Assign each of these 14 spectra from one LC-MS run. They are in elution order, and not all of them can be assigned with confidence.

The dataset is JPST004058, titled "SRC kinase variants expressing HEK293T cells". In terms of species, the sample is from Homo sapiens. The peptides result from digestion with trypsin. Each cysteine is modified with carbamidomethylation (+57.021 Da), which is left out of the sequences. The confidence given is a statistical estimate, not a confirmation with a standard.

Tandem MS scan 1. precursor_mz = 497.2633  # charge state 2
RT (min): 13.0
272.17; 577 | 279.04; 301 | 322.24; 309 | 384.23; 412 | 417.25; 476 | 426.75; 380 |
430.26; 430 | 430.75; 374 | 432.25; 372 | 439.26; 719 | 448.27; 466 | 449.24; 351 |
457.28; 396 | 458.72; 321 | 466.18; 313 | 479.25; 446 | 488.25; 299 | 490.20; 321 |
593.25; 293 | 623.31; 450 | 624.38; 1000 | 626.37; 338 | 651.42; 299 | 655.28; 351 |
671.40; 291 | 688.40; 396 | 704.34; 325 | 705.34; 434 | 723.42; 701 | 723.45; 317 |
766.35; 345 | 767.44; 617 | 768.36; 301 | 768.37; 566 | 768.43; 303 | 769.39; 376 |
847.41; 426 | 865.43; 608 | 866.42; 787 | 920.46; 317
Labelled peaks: y2 +PR (272.17), y5 +TTT(ph) (655.28), y6 +L (768.37), y7 +P (865.43), y7-H3PO4 (767.44), y7-H2O (847.41), b6-H3PO4 (624.38), b6-H2O (704.34), b6-NH3 (705.34), p-H3PO4^2 (448.27), p-H2O^2 (488.25)
Suggested sequence: KPLTTT(ph)PR (confidence 0.90)
Theoretical neutral mass: 992.5056 Da
Protein: Ribosomal RNA processing protein 1 homolog B (RRP1B, Q14684)
Residues the ladder does not order: T4-T6, P7-R8

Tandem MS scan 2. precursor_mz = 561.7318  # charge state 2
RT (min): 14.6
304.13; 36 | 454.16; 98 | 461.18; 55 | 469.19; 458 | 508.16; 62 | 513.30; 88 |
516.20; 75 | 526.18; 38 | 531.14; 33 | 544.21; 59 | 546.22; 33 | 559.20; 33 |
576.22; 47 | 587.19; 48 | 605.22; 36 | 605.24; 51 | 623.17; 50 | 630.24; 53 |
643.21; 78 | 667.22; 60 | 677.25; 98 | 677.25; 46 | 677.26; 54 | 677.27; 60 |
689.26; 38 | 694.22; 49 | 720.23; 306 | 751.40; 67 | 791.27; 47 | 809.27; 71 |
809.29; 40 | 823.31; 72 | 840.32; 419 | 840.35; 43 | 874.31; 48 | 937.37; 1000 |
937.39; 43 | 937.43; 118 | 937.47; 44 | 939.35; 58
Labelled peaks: y5 (677.25), y6 +Y (840.32), y7 +P (937.37), y7^2 (469.19), y6-NH3 (823.31), internal-YTY(ph)D (623.17), internal-PYTY(ph)D (720.23), internal-PYTY(ph)DA (791.27)
Suggested sequence: GQPYTY(ph)DAK (confidence 0.75); alternatively GQPY(ph)TYDAK (confidence 0.05)

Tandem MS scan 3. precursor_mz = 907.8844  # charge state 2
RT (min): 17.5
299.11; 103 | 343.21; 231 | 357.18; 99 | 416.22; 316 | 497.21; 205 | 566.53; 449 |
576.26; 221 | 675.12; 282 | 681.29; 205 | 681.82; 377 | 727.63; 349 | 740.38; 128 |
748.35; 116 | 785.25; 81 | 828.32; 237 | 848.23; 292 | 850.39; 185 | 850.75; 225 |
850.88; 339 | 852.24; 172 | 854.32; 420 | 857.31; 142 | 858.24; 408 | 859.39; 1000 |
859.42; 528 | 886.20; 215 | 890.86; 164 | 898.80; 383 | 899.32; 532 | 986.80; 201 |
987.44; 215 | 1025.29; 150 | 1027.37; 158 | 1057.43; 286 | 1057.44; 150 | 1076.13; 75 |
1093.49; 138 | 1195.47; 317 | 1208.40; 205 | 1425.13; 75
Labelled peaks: y7 (828.32), y9 +TQ (1057.44), b3 +EIN (357.18), b8 (859.39), b9 +Q (987.44)
Suggested sequence: EINSDQATQGNISS(ph)DR (confidence 0.45); alternatively EINSDQATQGNIS(ph)SDR (confidence 0.40); alternatively EINSDQAT(ph)QGNISSDR (confidence 0.05)
Protein: Sister chromatid cohesion protein PDS5 homolog A (PDS5A, Q29RF7)

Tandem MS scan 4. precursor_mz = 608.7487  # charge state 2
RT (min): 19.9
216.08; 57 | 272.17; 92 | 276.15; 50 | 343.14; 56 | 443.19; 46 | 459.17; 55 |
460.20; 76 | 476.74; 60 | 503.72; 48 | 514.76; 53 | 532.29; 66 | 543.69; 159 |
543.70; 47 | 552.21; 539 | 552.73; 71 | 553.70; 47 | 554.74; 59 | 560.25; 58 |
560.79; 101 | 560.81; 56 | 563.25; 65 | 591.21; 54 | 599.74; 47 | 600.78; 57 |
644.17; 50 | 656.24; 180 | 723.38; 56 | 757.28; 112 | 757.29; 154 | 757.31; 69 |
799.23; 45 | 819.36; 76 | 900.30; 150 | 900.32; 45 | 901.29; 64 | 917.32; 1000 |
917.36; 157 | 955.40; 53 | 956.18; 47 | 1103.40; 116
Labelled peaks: y2 +EK (276.15), y4 +Y(ph)H (656.24), y5 +T (757.29), y6 +C (917.32), y6^2 (459.17), y7 +W (1103.40), y7^2 (552.21), b3 +LWC (460.20), y6-NH3 (900.30), y7-NH3^2 (543.69), a2 (272.17), p-H2O^2 (599.74)
Suggested sequence: LWCTY(ph)HEK (confidence 0.99)
Theoretical neutral mass: 1215.4784 Da
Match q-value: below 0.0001
Protein: Aldo-keto reductase family 1 member B1 (AKR1B1, P15121)
Residues the ladder does not order: Y5-H6, E7-K8

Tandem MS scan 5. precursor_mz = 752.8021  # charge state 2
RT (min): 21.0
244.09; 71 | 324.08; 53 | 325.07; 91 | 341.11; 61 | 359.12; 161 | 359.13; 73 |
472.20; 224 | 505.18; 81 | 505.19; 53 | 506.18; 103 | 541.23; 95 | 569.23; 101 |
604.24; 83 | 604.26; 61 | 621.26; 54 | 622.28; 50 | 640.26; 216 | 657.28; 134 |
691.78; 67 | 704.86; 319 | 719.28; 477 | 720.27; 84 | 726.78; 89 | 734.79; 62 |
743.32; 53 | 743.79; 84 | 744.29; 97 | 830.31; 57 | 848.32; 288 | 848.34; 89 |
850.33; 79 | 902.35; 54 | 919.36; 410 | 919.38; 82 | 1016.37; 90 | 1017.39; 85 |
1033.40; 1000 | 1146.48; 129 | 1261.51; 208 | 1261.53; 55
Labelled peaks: y3 +Y(ph)SR (505.18), y4 +V (604.26), y5 +D (719.28), y6 +E (848.32), y7 +A (919.36), y8 +N (1033.40), y9 +L (1146.48), y10 +D (1261.51), b3 +NED (359.12), b4 +L (472.20), b6 +NA (657.28), y6-H2O (830.31), y8-NH3 (1016.37), b3-H2O (341.11), b5-NH3 (569.23), b6-NH3 (640.26), p-H2O^2 (743.79), p-NH3^2 (744.29)
Suggested sequence: NEDLNAEDVY(ph)SR (confidence 0.99)
Theoretical neutral mass: 1503.5879 Da
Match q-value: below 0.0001
Protein: Lanosterol 14-alpha demethylase (CYP51A1, Q16850)
Residues the ladder does not order: N1-E2, Y10-R12

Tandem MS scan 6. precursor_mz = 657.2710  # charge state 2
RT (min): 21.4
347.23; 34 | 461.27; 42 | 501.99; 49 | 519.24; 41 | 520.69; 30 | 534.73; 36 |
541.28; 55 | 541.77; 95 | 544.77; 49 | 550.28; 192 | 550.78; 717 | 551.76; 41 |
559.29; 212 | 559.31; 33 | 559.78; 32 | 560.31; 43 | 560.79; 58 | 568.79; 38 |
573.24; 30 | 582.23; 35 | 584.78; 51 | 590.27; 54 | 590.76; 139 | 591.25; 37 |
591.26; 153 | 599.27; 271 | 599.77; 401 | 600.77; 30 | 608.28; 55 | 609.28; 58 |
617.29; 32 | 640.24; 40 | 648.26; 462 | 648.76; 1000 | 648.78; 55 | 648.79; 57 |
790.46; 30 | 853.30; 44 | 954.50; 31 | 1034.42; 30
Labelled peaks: y3 +LSK (347.23), y4 +N (461.27), p-H3PO4^2 (608.28), p-H2O^2 (648.26), p-NH3^2 (648.76)
Suggested sequence: QSS(ph)S(ph)RFNLSK (confidence 0.25); alternatively QS(ph)SS(ph)RFNLSK (confidence 0.15); alternatively QS(ph)S(ph)SRFNLSK (confidence 0.15)

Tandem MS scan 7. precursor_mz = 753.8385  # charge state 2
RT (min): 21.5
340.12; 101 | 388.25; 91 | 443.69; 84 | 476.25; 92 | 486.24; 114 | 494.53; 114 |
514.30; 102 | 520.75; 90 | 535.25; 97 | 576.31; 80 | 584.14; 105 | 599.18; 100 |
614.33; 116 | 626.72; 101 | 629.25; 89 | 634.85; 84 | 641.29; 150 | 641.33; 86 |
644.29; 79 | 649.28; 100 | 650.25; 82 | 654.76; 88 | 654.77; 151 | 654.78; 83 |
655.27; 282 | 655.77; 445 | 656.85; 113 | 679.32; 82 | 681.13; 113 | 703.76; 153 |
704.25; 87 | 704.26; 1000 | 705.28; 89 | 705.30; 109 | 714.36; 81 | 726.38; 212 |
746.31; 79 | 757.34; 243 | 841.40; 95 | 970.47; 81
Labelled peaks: y5 (757.34), y6^2 +E (443.69), y8-NH3^2 (535.25), y10-NH3^2 (641.29)
Suggested sequence: (pyro)-QPPDVTENPY(ph)RK (confidence 0.60)

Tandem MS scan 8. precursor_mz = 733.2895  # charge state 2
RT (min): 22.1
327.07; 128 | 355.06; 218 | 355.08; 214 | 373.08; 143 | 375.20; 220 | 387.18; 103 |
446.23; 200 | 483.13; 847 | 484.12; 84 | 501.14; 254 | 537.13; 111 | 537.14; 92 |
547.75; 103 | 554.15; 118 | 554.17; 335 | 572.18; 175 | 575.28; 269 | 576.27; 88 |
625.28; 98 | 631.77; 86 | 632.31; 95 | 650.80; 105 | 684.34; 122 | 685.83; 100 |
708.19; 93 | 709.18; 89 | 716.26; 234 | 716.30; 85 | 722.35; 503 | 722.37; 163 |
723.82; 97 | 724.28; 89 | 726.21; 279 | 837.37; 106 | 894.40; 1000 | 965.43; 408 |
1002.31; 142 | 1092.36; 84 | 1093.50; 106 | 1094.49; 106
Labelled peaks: y3 +AER (375.20), y4 +A (446.23), y5 +E (575.28), y6 +F (722.35), y7 +D (837.37), y8 +G (894.40), y9 +A (965.43), y10 +Q (1093.50), b2 +EY(ph) (373.08), b3 +Q (501.14), b4 +A (572.18), b3-H2O (483.13), b4-H2O (554.17), b6-H2O (726.21), b8-H2O (1002.31), p-H2O^2 (724.28)
Suggested sequence: EY(ph)QAGDFEAAER (confidence 0.99)
Theoretical neutral mass: 1464.5559 Da
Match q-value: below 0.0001
Protein: UDP-N-acetylglucosamine--peptide N-acetylglucosaminyltransferase 110 kDa subunit (OGT, O15294)
Residues the ladder does not order: E1-Y2, A10-R12

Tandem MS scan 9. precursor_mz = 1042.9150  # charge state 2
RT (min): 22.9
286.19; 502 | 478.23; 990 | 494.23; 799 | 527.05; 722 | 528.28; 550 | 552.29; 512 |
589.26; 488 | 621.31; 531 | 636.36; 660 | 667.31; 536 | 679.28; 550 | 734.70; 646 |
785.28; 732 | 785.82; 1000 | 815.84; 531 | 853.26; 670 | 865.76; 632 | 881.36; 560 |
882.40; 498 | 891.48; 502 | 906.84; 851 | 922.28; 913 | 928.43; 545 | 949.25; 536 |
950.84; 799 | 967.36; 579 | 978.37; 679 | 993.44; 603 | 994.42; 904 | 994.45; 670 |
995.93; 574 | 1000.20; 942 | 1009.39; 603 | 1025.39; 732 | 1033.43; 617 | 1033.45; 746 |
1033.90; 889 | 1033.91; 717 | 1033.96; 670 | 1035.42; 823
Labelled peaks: y4 (478.23), y9 (881.36), y18^2 (950.84), b9 (978.37), p-H2O^2 (1033.91)
Suggested sequence: LATMY(ph)SSGSPEGGSDSSESR (confidence 0.20); alternatively LATMYSSGS(ph)PEGGSDSSESR (confidence 0.15); alternatively LATMYS(ph)SGSPEGGSDSSESR (confidence 0.15); alternatively LATMYSS(ph)GSPEGGSDSSESR (confidence 0.05)

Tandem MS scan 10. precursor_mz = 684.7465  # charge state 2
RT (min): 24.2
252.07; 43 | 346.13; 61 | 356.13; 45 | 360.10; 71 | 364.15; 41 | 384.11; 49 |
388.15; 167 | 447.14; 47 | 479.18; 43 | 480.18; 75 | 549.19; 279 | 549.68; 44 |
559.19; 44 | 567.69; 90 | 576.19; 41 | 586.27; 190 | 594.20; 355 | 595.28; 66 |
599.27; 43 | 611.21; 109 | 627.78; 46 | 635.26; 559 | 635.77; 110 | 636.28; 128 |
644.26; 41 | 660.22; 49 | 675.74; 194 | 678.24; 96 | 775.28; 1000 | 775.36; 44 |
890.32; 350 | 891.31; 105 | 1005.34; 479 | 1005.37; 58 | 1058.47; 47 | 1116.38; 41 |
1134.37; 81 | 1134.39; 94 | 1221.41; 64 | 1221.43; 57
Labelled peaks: y3 +Y(ph)MR (549.19), y4 +E (678.24), y5 +P (775.28), y5^2 (388.15), y6 +D (890.32), y7 +D (1005.34), y8 +E (1134.39), y8^2 (567.69), y9 +S (1221.41), y9^2 (611.21), b3 +FSE (364.15), b4 +D (479.18), b5 +D (594.20), y4-H2O (660.22), y8-H2O (1116.38), y8-NH3^2 (559.19), b3-H2O (346.13), b5-H2O (576.19), p-H2O^2 (675.74), internal-EDD (360.10), internal-SEDD (447.14)
Suggested sequence: FSEDDPEY(ph)MR (confidence 0.99)
Theoretical neutral mass: 1367.4741 Da
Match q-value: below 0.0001
Protein: Beta-adducin (ADD2, P35612)
Residues the ladder does not order: Y8-R10

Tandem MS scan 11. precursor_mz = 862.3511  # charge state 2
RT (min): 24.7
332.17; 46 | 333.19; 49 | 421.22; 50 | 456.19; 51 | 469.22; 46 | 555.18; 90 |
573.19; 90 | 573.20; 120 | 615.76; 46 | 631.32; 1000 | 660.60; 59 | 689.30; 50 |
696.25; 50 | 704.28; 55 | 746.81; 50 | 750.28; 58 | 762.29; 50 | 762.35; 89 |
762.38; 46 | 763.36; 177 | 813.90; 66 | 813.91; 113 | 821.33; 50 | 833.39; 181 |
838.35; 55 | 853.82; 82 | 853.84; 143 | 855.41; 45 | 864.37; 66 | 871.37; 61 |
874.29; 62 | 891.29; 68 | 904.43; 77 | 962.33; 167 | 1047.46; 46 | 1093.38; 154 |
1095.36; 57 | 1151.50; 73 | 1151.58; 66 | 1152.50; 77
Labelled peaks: y3 +ASR (333.19), y6 +PNS (631.32), y7 +M (762.35), y8 +A (833.39), y9 +A (904.43), y11 +SC (1151.50), b4 (573.19), b7 +SCA (891.29), b8 +A (962.33), b9 +M (1093.38), b4-H2O (555.18), p-NH3^2 (853.82), y11 13C (1152.50)
Suggested sequence: DTLY(ph)SCAAMPNSASR (confidence 0.90)
Theoretical neutral mass: 1722.6743 Da
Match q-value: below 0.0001
Protein: Dedicator of cytokinesis protein 11 (DOCK11, Q5JSL3)
Residues the ladder does not order: D1-Y4, S5-C6, P10-S12, A13-R15

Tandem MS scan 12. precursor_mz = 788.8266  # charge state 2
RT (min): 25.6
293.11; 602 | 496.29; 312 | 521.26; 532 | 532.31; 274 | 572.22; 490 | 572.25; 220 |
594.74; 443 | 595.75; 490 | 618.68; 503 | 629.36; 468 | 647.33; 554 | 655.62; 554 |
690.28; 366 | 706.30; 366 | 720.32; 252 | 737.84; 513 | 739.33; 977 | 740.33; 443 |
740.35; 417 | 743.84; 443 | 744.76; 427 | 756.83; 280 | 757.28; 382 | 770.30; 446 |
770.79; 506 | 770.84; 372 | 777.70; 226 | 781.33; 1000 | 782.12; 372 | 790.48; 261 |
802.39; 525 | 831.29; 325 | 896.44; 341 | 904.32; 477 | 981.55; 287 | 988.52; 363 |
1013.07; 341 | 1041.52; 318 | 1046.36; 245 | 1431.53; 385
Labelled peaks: y5 (532.31), y6 +D (647.33), y9 +HWA (1041.52), y9^2 (521.26), b2 +YE (293.11)
Suggested sequence: YEY(ph)HWADGTNIK (confidence 0.85)
Theoretical neutral mass: 1575.6395 Da
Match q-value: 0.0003
Residues the ladder does not order: Y1-E2, H4-A6, G8-K12

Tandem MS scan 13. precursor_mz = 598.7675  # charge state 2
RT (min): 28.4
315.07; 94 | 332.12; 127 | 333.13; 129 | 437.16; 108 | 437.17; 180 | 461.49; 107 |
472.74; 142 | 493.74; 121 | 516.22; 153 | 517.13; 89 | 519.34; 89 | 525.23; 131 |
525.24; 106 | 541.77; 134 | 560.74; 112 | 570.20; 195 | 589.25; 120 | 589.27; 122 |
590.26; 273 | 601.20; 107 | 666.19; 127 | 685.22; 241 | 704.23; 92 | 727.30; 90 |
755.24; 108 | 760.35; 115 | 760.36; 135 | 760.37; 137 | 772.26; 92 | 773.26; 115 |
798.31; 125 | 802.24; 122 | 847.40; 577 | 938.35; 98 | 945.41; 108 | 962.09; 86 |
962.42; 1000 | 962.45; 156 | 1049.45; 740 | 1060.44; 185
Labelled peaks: y6 (760.36), y7 +S (847.40), y8 +D (962.42), y9 +S (1049.45), y9^2 (525.23), b4 (437.16), y8-NH3 (945.41), y9-H2O^2 (516.22), b3-H2O (332.12), p-NH3^2 (590.26), internal-Y(ph)A (315.07), internal-DSY(ph)A (517.13)
Suggested sequence: FSDSY(ph)ASVIK (confidence 0.90)
Theoretical neutral mass: 1195.5162 Da
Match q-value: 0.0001
Protein: CTP synthase 1 (CTPS1, P17812)
Residues the ladder does not order: Y5-K10

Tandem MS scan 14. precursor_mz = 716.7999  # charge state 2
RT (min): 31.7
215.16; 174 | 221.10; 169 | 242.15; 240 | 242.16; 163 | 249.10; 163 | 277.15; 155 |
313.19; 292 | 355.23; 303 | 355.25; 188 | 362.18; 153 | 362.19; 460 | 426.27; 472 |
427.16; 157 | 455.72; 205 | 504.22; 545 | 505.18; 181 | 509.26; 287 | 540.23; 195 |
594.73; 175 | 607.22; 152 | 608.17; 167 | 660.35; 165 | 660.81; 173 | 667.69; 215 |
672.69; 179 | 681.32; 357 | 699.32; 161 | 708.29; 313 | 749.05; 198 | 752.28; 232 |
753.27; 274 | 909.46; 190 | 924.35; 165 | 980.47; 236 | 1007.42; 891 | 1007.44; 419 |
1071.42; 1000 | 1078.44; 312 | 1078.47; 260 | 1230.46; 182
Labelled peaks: y6 (681.32), y7 +Y(ph) (924.35), y8 +F (1071.42), b2 +(pyro)-QH (249.10), b3 +L (362.18), b4 +F (509.26), b5 +Y(ph) (752.28), p-NH3^2 (708.29)
Suggested sequence: (pyro)-QHLFY(ph)GQYEGK (confidence 0.90)
Theoretical neutral mass: 1431.5860 Da
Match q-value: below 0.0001
Protein: Importin-9 (IPO9, Q96P70)
Residues the ladder does not order: Q1-H2, G6-K11